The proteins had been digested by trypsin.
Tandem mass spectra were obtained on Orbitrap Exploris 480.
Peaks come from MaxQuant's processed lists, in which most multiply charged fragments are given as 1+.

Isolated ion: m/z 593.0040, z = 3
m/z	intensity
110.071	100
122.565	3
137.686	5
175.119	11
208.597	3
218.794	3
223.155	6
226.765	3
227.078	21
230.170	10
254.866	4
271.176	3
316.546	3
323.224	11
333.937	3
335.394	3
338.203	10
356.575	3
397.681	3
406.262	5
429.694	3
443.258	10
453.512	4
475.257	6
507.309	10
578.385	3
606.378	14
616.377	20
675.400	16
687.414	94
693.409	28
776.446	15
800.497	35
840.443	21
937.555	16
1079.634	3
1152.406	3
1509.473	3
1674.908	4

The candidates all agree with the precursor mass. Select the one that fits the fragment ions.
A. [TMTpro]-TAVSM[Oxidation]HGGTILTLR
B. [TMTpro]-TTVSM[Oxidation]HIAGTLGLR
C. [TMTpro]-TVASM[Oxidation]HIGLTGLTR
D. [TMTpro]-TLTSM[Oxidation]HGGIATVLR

The answer is B. Count the b and y ions that match: 2 for A, 10 for B, 2 for C and 2 for D.

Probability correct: 99%
Interpreted peaks: Imm-H = 110.07, y7 = 687.41, y8 = 800.50, b4 = 693.41, b5 = 840.44, y6 = 616.38, y9 = 937.56, b4-H2O = 675.40, b5-CH4SO = 776.45, b3 = 606.38, y1 = 175.12, b2 = 507.31, b1 = 406.26, y2-NH3 = 271.18, a3 = 578.39